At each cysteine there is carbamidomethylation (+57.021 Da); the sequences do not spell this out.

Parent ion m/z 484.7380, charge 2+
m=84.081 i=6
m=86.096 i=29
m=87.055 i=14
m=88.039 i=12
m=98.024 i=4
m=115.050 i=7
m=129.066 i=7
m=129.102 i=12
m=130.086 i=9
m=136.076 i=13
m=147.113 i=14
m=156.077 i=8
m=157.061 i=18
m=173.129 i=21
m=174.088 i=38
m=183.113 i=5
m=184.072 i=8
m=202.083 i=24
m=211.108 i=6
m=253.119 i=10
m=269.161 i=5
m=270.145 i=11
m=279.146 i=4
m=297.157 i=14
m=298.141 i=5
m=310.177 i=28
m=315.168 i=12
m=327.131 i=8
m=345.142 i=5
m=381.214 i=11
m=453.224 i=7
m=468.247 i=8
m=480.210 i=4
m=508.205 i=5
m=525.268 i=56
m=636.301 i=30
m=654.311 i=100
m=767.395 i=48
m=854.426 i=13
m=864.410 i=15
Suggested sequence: NSIEGSAYK (very strong)
Modified residues: none; Formula: C41H65N11O16; Calculated monoisotopic mass: 967.4611 Da; Precursor mass error: +0.4 ppm; Matched intensity: 76%; Backbone bonds with an ion: 8 of 8; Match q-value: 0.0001; Neutral mass: 967.461 Da; Residues whose order the peaks leave open: none
Matched peaks:
m=84.081 i=6 [immonium K-NH3]
m=86.096 i=29 [immonium L/I]
m=87.055 i=14 [a1]
m=88.039 i=12 [?]
m=98.024 i=4 [?]
m=115.050 i=7 [?]
m=129.066 i=7 [?]
m=129.102 i=12 [y1-H2O]
m=130.086 i=9 [y1-NH3]
m=136.076 i=13 [immonium Y]
m=147.113 i=14 [y1]
m=156.077 i=8 [?]
m=157.061 i=18 [?]
m=173.129 i=21 [?]
m=174.088 i=38 [a2]
m=183.113 i=5 [?]
m=184.072 i=8 [b2-H2O]
m=202.083 i=24 [b2]
m=211.108 i=6 [?]
m=253.119 i=10 [?]
m=269.161 i=5 [?]
m=270.145 i=11 [?]
m=279.146 i=4 [?]
m=297.157 i=14 [b3-H2O]
m=298.141 i=5 [b3-NH3]
m=310.177 i=28 [y2]
m=315.168 i=12 [b3]
m=327.131 i=8 [?]
m=345.142 i=5 [int. EGSA]
m=381.214 i=11 [y3]
m=453.224 i=7 [?]
m=468.247 i=8 [y4]
m=480.210 i=4 [?]
m=508.205 i=5 [?]
m=525.268 i=56 [y5]
m=636.301 i=30 [y6-H2O]
m=654.311 i=100 [y6]
m=767.395 i=48 [y7]
m=854.426 i=13 [y8]
m=864.410 i=15 [?]

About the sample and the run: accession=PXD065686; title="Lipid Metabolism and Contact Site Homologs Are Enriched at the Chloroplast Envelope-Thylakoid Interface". The sample material stems from Lathyrus oleraceus. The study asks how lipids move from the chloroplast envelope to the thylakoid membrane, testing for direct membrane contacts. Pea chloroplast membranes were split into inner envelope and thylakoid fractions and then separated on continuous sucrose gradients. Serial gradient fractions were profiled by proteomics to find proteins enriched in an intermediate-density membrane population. Sample details: material: chloroplast membrane fraction; extract: sucrose gradient membrane fraction, in-gel tryptic digest. The proteins were cleaved with trypsin. The measurements were made on Orbitrap Eclipse.